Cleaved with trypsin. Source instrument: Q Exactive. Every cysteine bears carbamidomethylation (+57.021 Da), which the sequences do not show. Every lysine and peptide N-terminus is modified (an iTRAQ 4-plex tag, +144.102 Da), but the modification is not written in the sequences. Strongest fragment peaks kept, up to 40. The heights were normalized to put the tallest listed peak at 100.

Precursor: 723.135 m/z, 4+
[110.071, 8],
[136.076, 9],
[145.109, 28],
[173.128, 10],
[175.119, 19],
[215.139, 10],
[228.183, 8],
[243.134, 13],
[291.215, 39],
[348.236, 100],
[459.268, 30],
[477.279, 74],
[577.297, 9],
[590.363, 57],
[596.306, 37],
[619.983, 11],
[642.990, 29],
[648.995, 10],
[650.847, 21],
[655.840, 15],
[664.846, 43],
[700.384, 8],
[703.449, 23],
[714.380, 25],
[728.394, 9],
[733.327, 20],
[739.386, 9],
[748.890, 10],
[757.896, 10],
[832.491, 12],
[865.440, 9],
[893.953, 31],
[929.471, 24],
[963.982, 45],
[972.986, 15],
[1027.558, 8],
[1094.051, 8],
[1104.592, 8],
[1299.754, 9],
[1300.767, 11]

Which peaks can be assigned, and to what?
110.071: H immonium, 145.109: cleaved tag, 215.139: LE-CO internal, 243.134: LE internal, 291.215: y(1), 348.236: y(2), 459.268: y(3)-H2O, 477.279: y(3), 577.297: b(14)^3+, 590.363: y(4), 619.983: b(16)^3+, 648.995: b(17)^3+, 655.840: b(9)-H2O^2+, 664.846: b(9)^2+, 703.449: y(5), 714.380: b(10)^2+, 733.327: b(5), 748.890: b(11)-H2O^2+, 757.896: b(11)^2+, 832.491: y(6), 865.440: b(14)^2+, 893.953: b(15)^2+, 929.471: b(16)^2+, 963.982: b(17)-H2O^2+, 972.986: b(17)^2+, 1094.051: b(19)^2+, 1104.592: b(7)

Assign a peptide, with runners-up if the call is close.
WGTEDKVSHVSTGGGASLELLEGK
Certainty: almost certain

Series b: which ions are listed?
b5, b7, b9, b10, b11, b14, b15, b16, b17 and b19.

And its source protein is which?
Phosphoglycerate kinase 2 (Pgk2, P09041), residues 383 to 406.

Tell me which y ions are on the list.
y1, y2, y3, y4, y5 and y6.

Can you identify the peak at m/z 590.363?
The peak at m/z 590.363 is y(4): the last 4 residues (LEGK), charge 1+.